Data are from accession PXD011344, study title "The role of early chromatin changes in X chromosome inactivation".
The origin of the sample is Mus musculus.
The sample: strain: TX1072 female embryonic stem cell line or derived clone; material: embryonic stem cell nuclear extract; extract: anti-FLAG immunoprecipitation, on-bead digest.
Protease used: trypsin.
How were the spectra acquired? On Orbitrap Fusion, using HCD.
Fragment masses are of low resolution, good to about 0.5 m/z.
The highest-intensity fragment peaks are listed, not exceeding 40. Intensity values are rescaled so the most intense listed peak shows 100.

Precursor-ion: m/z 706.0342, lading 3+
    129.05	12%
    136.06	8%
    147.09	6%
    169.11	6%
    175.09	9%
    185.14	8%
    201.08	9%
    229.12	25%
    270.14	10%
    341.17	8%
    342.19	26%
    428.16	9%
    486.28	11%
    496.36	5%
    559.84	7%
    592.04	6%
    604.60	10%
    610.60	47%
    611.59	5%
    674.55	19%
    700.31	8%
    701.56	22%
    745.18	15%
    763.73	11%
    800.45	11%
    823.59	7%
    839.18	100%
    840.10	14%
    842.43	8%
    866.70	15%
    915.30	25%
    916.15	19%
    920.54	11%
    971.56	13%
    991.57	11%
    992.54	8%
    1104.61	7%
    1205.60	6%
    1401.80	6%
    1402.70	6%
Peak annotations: [(920.54, "y8"), (991.57, "y9"), (496.36, "y9(2+)"), (1104.61, "y10"), (1205.60, "y11"), (1401.80, "y13"), (701.56, "y13(2+)"), (745.18, "y14(2+)"), (866.70, "y16(2+)"), (915.30, "y17(2+)"), (610.60, "y17(3+)"), (270.14, "b3-18"), (839.18, "b17-18(2+)"), (147.09, "a2"), (175.09, "y1 or b2"), (971.56, "y18(2+) or b19(2+)"), (700.31, "p-18(3+)"), (992.54, "y9+i")]
Assignment: SSLPDQSPVTLASGHFAVFR 99%
Elemental formula: C95H146N26O29
Monoisotopic mass: 2115.0749 Da
Precursor error: +2.8 ppm
Explained intensity: 57%
Bond coverage: 8 of 19
Protein match: Transmembrane protein 131 (Tmem131, O70472)